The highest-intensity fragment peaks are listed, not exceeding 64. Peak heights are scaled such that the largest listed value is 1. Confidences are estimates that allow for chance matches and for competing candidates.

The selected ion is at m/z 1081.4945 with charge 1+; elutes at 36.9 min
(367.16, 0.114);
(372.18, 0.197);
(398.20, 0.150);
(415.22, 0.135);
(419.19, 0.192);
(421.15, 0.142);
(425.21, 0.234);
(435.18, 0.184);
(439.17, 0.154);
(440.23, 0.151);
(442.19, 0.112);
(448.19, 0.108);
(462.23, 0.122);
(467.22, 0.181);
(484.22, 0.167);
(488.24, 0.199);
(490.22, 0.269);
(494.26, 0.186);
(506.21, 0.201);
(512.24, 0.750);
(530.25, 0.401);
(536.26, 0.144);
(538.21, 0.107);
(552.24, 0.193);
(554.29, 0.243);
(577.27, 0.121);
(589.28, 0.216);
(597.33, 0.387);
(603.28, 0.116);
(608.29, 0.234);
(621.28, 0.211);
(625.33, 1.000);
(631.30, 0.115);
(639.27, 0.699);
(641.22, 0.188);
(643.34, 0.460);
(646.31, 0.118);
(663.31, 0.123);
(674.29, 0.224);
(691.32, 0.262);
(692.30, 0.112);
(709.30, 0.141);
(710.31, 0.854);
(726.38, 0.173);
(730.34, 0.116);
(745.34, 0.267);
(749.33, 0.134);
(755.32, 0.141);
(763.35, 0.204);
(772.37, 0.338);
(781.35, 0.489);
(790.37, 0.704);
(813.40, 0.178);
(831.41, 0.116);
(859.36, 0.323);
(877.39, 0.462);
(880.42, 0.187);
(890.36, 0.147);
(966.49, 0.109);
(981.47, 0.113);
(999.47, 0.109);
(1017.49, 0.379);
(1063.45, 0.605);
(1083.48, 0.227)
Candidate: NSVAASLM[Oxidation]SW
Est. probability: 99%
Mods: oxidation on M8 | Molecular formula: C46H72N12O16S | Bond coverage: 8 of 9 | Protein match: Interferon alpha-inducible protein 6 (IFI6, P09912) | Position in protein: 69-78 | Neutral mass: 1080.487 Da | Order taken from the database: N1-S2
Fragment matches:
| m/z | ion |
|---|---|
| 372.18 | b4 |
| 419.19 | int. ASLM[Oxidation] |
| 421.15 | y3-H2O |
| 425.21 | b5-H2O |
| 435.18 | int. SLM[Oxidation]S |
| 439.17 | y3 |
| 488.24 | y4-CH4SO |
| 512.24 | b6-H2O |
| 530.25 | b6 |
| 552.24 | y4 |
| 621.28 | y5-H2O |
| 625.33 | b7-H2O |
| 639.27 | y5 |
| 643.34 | b7 |
| 646.31 | y6-CH4SO |
| 692.30 | y6-H2O |
| 710.31 | y6 |
| 726.38 | b8-CH4SO |
| 763.35 | y7-H2O |
| 772.37 | b8-H2O |
| 781.35 | y7 |
| 790.37 | b8 |
| 813.40 | b9-CH4SO |
| 859.36 | b9-H2O |
| 877.39 | b9 |
| 880.42 | y8 |
| 1017.49 | p-CH4SO |
| 1063.45 | p-H2O |

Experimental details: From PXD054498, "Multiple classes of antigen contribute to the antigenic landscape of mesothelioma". Species sampled: Homo sapiens. Enzyme: none (no digestion step). MS used: Bruker Daltonics timsTOF series.